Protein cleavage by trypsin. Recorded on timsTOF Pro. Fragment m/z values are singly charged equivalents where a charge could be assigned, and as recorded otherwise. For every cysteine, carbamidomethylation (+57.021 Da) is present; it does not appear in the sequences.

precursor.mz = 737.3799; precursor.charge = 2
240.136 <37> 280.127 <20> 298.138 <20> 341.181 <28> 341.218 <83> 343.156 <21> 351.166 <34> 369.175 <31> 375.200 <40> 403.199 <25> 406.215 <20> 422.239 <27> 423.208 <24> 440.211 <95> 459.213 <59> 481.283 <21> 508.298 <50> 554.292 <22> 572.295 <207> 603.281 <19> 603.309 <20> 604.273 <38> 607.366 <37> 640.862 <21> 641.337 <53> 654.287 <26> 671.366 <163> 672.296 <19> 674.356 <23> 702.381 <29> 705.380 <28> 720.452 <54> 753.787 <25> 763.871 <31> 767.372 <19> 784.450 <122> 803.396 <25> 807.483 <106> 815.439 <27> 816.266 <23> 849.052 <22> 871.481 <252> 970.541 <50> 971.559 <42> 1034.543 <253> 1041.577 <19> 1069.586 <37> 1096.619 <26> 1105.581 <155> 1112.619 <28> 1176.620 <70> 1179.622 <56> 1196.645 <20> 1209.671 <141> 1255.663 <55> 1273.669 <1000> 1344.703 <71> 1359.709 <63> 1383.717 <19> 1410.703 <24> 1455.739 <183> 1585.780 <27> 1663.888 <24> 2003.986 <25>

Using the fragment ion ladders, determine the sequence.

The precursor ion at m/z 737.3799 carries charge 2+, so its neutral mass is 1472.745 Da.

y-ion series, C-terminus onward, starting at 19.018 (water plus a proton):
y ion 459.213: +440.195 = an unread stretch
y ion 572.295: +113.082 = L/I
y ion 671.366: +99.071 = V
y ion 784.450: +113.084 = L/I
y ion 871.481: +87.031 = S
y ion 1034.543: +163.062 = Y
y ion 1105.581: +71.038 = A
y ion 1176.620: +71.039 = A
y ion 1273.669: +97.049 = P
y ion 1344.703: +71.034 = A
From the final y ion to the whole peptide (MH+): 129.05 = E

b series | from N-terminus | start H+ (1.007):
b ion 298.138: +297.131 = an unread stretch
b ion 369.175: +71.037 = A
b ion 440.211: +71.036 = A
b ion 603.281: +163.070 = Y
b ion 803.396: +200.115 = a gap, perhaps L/I + S, or T + V

Together the steps give EAPAAYSLVL(440.195 Da), with each open stretch written as its mass. Mass does not tell L from I, so L stands for either.

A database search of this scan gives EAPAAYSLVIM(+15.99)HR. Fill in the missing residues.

440.195: M(+15.99)HR, 440.195 by calculation
Peptide mass: 1472.745 Da (calculated).

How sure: 0.99
Interpreted peaks: {"280.13": "b3-H2O", "298.14": "b3", "341.18": "a4", "351.17": "b4-H2O", "369.18": "b4", "403.20": "int. PAAY", "440.21": "b5", "459.21": "y3", "508.30": "y4-CH4SO", "572.30": "y4", "603.28": "b6", "603.31": "int. PAAYSL", "607.37": "y5-CH4SO", "671.37": "y5", "672.30": "b7-H2O", "705.38": "precursor-CH4SO^2+", "720.45": "y6-CH4SO", "784.45": "y6", "803.40": "b8", "807.48": "y7-CH4SO", "871.48": "y7", "970.54": "y8-CH4SO", "1034.54": "y8", "1041.58": "y9-CH4SO", "1105.58": "y9", "1112.62": "y10-CH4SO", "1176.62": "y10", "1209.67": "y11-CH4SO", "1255.66": "y11-H2O", "1273.67": "y11", "1344.70": "y12"}